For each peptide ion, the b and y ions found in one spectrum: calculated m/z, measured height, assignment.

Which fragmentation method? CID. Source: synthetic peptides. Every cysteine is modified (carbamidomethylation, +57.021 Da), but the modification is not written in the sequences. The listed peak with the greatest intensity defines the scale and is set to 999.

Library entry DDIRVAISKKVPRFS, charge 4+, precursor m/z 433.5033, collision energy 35
205.1133/15 (y3^2+)
231.0612/53 (b2)
245.1500/5 (y6^3+)
250.6268/17 (b4^2+)
253.1183/10 (y2)
253.6397/33 (y4^2+)
287.8484/5 (y7^3+)
300.1610/20 (b5^2+)
303.1739/17 (y5^2+)
316.8590/18 (y8^3+)
333.5258/4 (b9^3+)
335.6796/29 (b6^2+)
344.1452/10 (b3)
354.5537/55 (y9^3+)
367.2214/41 (y6^2+)
376.2242/484 (b10^3+)
378.2328/38 (y10^3+)
392.2216/14 (b7^2+)
409.2194/38 (y3)
409.2469/38 (b11^3+)
411.2556/14 (y11^3+)
441.5979/10 (b12^3+)
463.2892/160 (y12^3+)
474.7849/141 (y8^2+)
493.6316/5 (b13^3+)
500.2463/36 (b4)
500.9839/999 (y13^3+)
506.2722/119 (y4)
531.3269/181 (y9^2+)
539.3262/1 (y14^3+)
542.6544/68 (b14^3+)
563.8326/31 (b10^2+)
566.8455/71 (y10^2+)
599.3148/31 (b5)
605.3406/40 (y5)
613.3668/21 (b11^2+)
616.3797/33 (y11^2+)
670.3519/43 (b6)
694.4302/1 (y12^2+)
733.4355/29 (y6)
783.4359/5 (b7)
813.4779/1 (b14^2+)
861.5305/1 (y7)
870.4680/1 (b8)
948.5625/1 (y8)
998.5629/1 (b9)

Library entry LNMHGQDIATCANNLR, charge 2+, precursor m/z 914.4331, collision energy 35
288.2030/14 (y2)
359.1747/24 (b3)
402.2459/31 (y3)
455.2160/18 (b8^2+)
460.2244/5 (y8^2+)
490.7346/4 (b9^2+)
496.2337/148 (b4)
516.2889/119 (y4)
541.2584/16 (b10^2+)
553.2551/79 (b5)
574.2798/11 (y10^2+)
587.3260/120 (y5)
621.2737/8 (b11^2+)
638.3091/5 (y11^2+)
666.8199/17 (y12^2+)
681.3137/160 (b6)
713.8137/25 (b13^2+)
735.3493/661 (y13^2+)
747.3566/314 (y6)
770.8352/12 (b14^2+)
796.3406/450 (b7)
800.8696/276 (y14^2+)
827.3773/37 (b15^2+)
848.4043/496 (y7)
857.8911/67 (y15^2+)
909.4247/6 (b8)
919.4414/217 (y8)
980.4619/230 (b9)
1032.5255/578 (y9)
1081.5095/117 (b10)
1147.5525/429 (y10)
1241.5402/67 (b11)
1275.6110/207 (y11)
1312.5773/69 (b12)
1332.6324/999 (y12)
1426.6202/71 (b13)
1469.6914/116 (y13)
1540.6631/32 (b14)
1600.7318/15 (y14)
1653.7472/89 (b15)

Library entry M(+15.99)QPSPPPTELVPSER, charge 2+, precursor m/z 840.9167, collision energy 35
276.1013/203 (b2)
304.1616/10 (y2)
373.1540/57 (b3)
391.1936/34 (y3)
415.2243/6 (y7^2+)
460.1860/195 (b4)
488.2463/999 (y4)
514.2745/27 (y9^2+)
557.2388/85 (b5)
562.8010/27 (y10^2+)
587.3148/114 (y5)
611.3273/517 (y11^2+)
654.2916/38 (b6)
654.8433/102 (y12^2+)
700.3988/64 (y6)
703.3698/779 (y13^2+)
751.3444/33 (b7)
767.3990/79 (y14^2+)
829.4414/100 (y7)
852.3920/43 (b8)
930.4891/32 (y8)
981.4346/53 (b9)
1027.5419/112 (y9)
1094.5187/105 (b10)
1124.5946/107 (y10)
1193.5870/921 (b11)
1221.6473/907 (y11)
1290.6399/13 (b12)
1308.6794/73 (y12)
1377.6719/6 (b13)
1405.7322/854 (y13)
1506.7145/73 (b14)
1533.7908/146 (y14)

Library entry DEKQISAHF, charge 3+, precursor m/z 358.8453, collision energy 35
152.0762/1 (y2^2+)
166.0863/166 (y1)
187.0895/3 (b3^2+)
187.5948/3 (y3^2+)
231.1108/167 (y4^2+)
245.0768/184 (b2)
251.1188/77 (b4^2+)
287.6528/119 (y5^2+)
303.1452/82 (y2)
307.6609/106 (b5^2+)
351.1768/180 (b6^2+)
351.6821/180 (y6^2+)
373.1718/70 (b3)
374.1823/323 (y3)
415.7296/453 (y7^2+)
455.2249/67 (b8^2+)
461.2143/999 (y4)
480.2509/38 (y8^2+)
501.2303/398 (b4)
574.2984/93 (y5)
614.3144/62 (b5)
701.3464/1 (b6)
702.3569/4 (y6)
772.3835/1 (b7)

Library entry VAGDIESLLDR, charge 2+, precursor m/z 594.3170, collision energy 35
171.1128/43 (b2)
175.1190/25 (y1)
228.1343/28 (b3)
290.1459/150 (y2)
302.1767/1 (y5^2+)
343.1612/193 (b4)
403.2299/245 (y3)
423.2400/24 (y7^2+)
456.2453/249 (b5)
480.7535/4 (y8^2+)
509.2642/56 (y9^2+)
516.3140/142 (y4)
544.7828/175 (y10^2+)
585.2878/428 (b6)
603.3461/508 (y5)
672.3199/41 (b7)
732.3887/999 (y6)
785.4039/113 (b8)
845.4727/387 (y7)
898.4880/89 (b9)
960.4996/84 (y8)
1013.5150/48 (b10)
1017.5211/893 (y9)
1088.5582/114 (y10)

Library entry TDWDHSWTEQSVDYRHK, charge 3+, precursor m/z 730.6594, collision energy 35
217.0819/20 (b2)
284.1717/35 (y2)
302.1717/222 (y4^2+)
328.1272/14 (b5^2+)
359.6852/62 (y5^2+)
403.1612/27 (b3)
409.2194/17 (y6^2+)
440.2728/124 (y3)
452.7354/44 (y7^2+)
516.7647/57 (y8^2+)
518.1882/127 (b4)
579.7280/54 (b9^2+)
581.2860/75 (y9^2+)
603.3362/351 (y4)
631.8098/110 (y10^2+)
643.7573/152 (b10^2+)
655.2471/171 (b5)
687.2733/333 (b11^2+)
718.3631/999 (y5)
724.8495/588 (y11^2+)
742.2791/59 (b6)
768.3655/391 (y12^2+)
817.4315/166 (y6)
836.8950/646 (y13^2+)
875.8526/18 (b14^2+)
894.4084/459 (y14^2+)
904.4636/256 (y7)
928.3584/108 (b7)
953.9032/121 (b15^2+)
1022.4326/547 (b16^2+)
1029.4061/83 (b8)
1032.5221/230 (y8)
1044.9615/52 (y16^2+)
1158.4487/161 (b9)
1161.5647/44 (y9)
1262.6124/29 (y10)
1286.5072/71 (b10)
1373.5393/25 (b11)
1448.6917/2 (y11)
1472.6077/7 (b12)
1535.7238/4 (y12)
1587.6346/98 (b13)
1750.6980/2 (b14)

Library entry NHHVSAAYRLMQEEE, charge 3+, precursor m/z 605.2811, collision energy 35
195.0876/3 (b3^2+)
252.1091/15 (b2)
277.1030/33 (y2)
288.1379/6 (b5^2+)
359.1750/22 (b7^2+)
389.1680/18 (b3)
406.1456/42 (y3)
440.7067/15 (b8^2+)
488.2365/19 (b4)
518.7572/155 (b9^2+)
534.2042/94 (y4)
549.2502/45 (y8^2+)
575.2685/139 (b5)
575.2993/139 (b10^2+)
584.7688/23 (y9^2+)
620.2874/9 (y10^2+)
640.8195/227 (b11^2+)
646.3056/6 (b6)
663.8033/3 (y11^2+)
665.2447/23 (y5)
704.8488/526 (b12^2+)
713.3376/7 (y12^2+)
717.3427/13 (b7)
769.3701/498 (b13^2+)
778.3287/48 (y6)
781.8670/8 (y13^2+)
833.8914/999 (b14^2+)
850.3965/5 (y14^2+)
880.4060/11 (b8)
934.4299/14 (y7)
1036.5071/2 (b9)
1097.4932/6 (y8)
1149.5912/1 (b10)
1168.5303/1 (y9)
1239.5674/1 (y10)
1280.6317/2 (b11)

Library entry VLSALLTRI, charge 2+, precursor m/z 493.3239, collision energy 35
213.1598/134 (b2)
288.2030/97 (y2)
300.1918/30 (b3)
308.2130/5 (y5^2+)
371.2289/106 (b4)
387.2476/15 (y7^2+)
389.2507/196 (y3)
427.7766/999 (b8^2+)
443.7896/6 (y8^2+)
484.3130/507 (b5)
502.3347/267 (y4)
597.3970/121 (b6)
615.4188/130 (y5)
686.4559/53 (y6)
698.4447/52 (b7)
773.4880/402 (y7)
854.5458/289 (b8)
886.5720/8 (y8)

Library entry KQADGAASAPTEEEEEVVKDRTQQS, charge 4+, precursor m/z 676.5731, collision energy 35
222.1161/1 (b4^2+)
234.1084/1 (y2)
257.1608/1 (b2)
286.1454/2 (b6^2+)
288.1508/1 (y7^3+)
310.1616/3 (y5^2+)
321.6639/10 (b7^2+)
328.1979/7 (b3)
354.1964/2 (y9^3+)
362.1670/1 (y3)
365.1799/22 (b8^2+)
367.6750/1 (y6^2+)
397.2106/3 (y10^3+)
400.6985/96 (b9^2+)
440.2248/5 (y11^3+)
443.2249/6 (b4)
449.2249/6 (b10^2+)
463.2147/1 (y4)
481.2567/4 (y8^2+)
483.2390/1 (y12^3+)
500.2463/10 (b5)
526.2532/5 (y13^3+)
564.2700/8 (b12^2+)
569.2673/5 (y14^3+)
571.2834/36 (b6)
595.3122/7 (y10^2+)
619.3158/10 (y5)
628.7913/7 (b13^2+)
642.3206/54 (b7)
657.3165/8 (b19^3+)
658.9799/62 (y17^3+)
659.8335/43 (y11^2+)
687.9905/23 (y18^3+)
693.3126/6 (b14^2+)
711.6696/80 (y19^3+)
724.3548/14 (y12^2+)
729.3526/40 (b8)
734.3428/3 (y6)
735.3486/3 (y20^3+)
747.6925/1 (b21^3+)
754.3558/3 (y21^3+)
781.3751/6 (b22^3+)
788.8761/23 (y13^2+)
792.6981/3 (y22^3+)
800.3897/136 (b9)
816.3771/4 (y23^3+)
822.3552/4 (b16^2+)
824.0613/12 (b23^3+)
853.3974/76 (y14^2+)
859.0634/9 (y24^3+)
862.4377/3 (y7)
866.7474/20 (b24^3+)
897.4424/2 (b10)
903.9213/33 (y15^2+)
921.4236/3 (b18^2+)
952.4476/999 (y16^2+)
961.5061/25 (y8)
987.9662/33 (y17^2+)
998.4902/1 (b11)
1031.4822/32 (y18^2+)
1060.5746/1 (y9)
1067.0007/2 (y19^2+)
1102.5193/1 (y20^2+)
1127.5327/1 (b12)
1131.0300/1 (y21^2+)
1171.5590/1 (b22^2+)
1189.6172/1 (y10)
1235.5883/1 (b23^2+)
1256.5753/1 (b13)
1318.6598/1 (y11)

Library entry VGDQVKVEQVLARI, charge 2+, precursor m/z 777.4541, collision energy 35
272.1241/49 (b3)
288.2030/41 (y2)
359.2401/114 (y3)
400.1827/128 (b4)
428.2322/26 (b8^2+)
464.2847/56 (y8^2+)
472.3242/226 (y4)
492.2614/25 (b9^2+)
499.2511/175 (b5)
528.3322/85 (y9^2+)
571.3926/122 (y5)
577.8664/36 (y10^2+)
598.3377/59 (b11^2+)
627.3461/107 (b6)
633.8563/52 (b12^2+)
641.8957/192 (y11^2+)
699.4092/418 (y12^2+)
699.4512/418 (y6)
711.9068/999 (b13^2+)
726.4145/206 (b7)
727.9199/102 (y13^2+)
828.4938/608 (y7)
855.4570/128 (b8)
927.5622/706 (y8)
983.5156/49 (b9)
1055.6571/791 (y9)
1082.5841/149 (b10)
1154.7256/164 (y10)
1195.6681/104 (b11)
1266.7052/63 (b12)

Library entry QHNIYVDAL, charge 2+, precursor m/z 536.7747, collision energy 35
203.1390/79 (y2)
247.1295/4 (b4^2+)
266.1248/6 (b2)
318.1660/155 (y3)
328.6612/6 (b5^2+)
378.1954/41 (b6^2+)
380.1677/7 (b3)
417.2344/69 (y4)
435.7089/136 (b7^2+)
471.2274/999 (b8^2+)
493.2518/79 (b4)
580.2977/66 (y5)
656.3151/136 (b5)
693.3818/6 (y6)
755.3835/406 (b6)
807.4247/5 (y7)
870.4105/164 (b7)
941.4476/163 (b8)

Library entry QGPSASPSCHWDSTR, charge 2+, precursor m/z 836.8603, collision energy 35
276.1666/129 (y2)
363.1987/500 (y3)
370.1721/20 (b4)
441.2092/89 (b5)
478.2256/232 (y4)
481.2009/41 (y7^2+)
505.2114/77 (b10^2+)
528.2413/54 (b6)
573.2433/181 (y9^2+)
598.2511/33 (b11^2+)
616.7593/101 (y10^2+)
625.2940/77 (b7)
652.2778/104 (y11^2+)
664.3049/306 (y5)
695.7939/51 (y12^2+)
699.2806/16 (b13^2+)
712.3260/19 (b8)
744.3203/709 (y13^2+)
801.3638/494 (y6)
872.3567/19 (b9)
961.3945/112 (y7)
1009.4156/34 (b10)
1048.4265/72 (y8)
1145.4792/999 (y9)
1195.4949/51 (b11)
1232.5114/570 (y10)
1303.5485/35 (y11)
1310.5219/118 (b12)
1390.5804/8 (y12)
1397.5538/29 (b13)
1498.6016/11 (b14)
1544.6547/4 (y14)

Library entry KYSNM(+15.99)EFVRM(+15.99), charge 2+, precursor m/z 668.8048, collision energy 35
292.1656/120 (b2)
320.6416/4 (b5^2+)
322.1544/174 (y2)
349.1705/7 (y5^2+)
379.1976/34 (b3)
385.1629/5 (b6^2+)
421.2228/109 (y3)
458.6971/30 (b7^2+)
479.7097/44 (y7^2+)
493.2405/25 (b4)
508.2313/11 (b8^2+)
523.2257/35 (y8^2+)
568.2912/274 (y4)
586.2819/325 (b9^2+)
604.7574/999 (y9^2+)
640.2759/58 (b5)
697.3338/171 (y5)
769.3185/97 (b6)
844.3692/98 (y6)
916.3869/92 (b7)
958.4121/113 (y7)
1015.4553/148 (b8)
1045.4441/499 (y8)
1171.5564/42 (b9)
1208.5074/375 (y9)